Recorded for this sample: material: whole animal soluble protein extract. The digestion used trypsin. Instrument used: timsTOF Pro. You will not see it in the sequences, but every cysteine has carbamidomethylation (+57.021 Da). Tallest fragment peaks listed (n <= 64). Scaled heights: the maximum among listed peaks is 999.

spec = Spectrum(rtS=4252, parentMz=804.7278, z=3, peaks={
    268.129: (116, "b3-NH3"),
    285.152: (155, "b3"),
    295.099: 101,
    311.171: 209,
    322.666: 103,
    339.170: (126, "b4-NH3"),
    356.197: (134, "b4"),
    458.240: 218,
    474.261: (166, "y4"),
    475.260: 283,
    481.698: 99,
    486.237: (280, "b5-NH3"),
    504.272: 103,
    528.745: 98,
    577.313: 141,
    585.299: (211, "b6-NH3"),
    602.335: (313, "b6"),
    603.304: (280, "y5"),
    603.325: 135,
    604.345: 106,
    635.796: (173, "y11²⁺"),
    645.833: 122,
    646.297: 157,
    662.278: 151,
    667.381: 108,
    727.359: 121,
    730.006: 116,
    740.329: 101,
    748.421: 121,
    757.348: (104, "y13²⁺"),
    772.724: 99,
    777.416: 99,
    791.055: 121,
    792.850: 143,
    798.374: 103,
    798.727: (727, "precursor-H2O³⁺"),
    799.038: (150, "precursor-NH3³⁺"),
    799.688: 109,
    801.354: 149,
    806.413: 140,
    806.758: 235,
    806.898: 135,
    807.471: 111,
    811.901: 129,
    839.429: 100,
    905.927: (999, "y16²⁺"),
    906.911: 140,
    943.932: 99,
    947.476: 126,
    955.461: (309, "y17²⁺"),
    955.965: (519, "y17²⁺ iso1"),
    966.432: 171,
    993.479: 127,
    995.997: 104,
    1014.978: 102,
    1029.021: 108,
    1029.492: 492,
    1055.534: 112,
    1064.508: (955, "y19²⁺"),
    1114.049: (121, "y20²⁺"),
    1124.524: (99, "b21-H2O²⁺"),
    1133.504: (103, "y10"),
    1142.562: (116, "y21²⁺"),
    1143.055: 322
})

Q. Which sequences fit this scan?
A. QGVAFVPISGWHGDNMIEPTEK (0.99)

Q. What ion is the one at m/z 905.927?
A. m/z 905.927 is identified as y16²⁺, representing the last 16 residues (PISGWHGDNMIEPTEK), charge 2+.

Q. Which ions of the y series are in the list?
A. y4, y5, y10, y11, y13, y16, y17, y19, y20 and y21.

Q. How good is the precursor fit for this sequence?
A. Since the calculated m/z is 804.7266, the error works out to +1.5 ppm.

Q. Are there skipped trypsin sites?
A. No missed cleavages.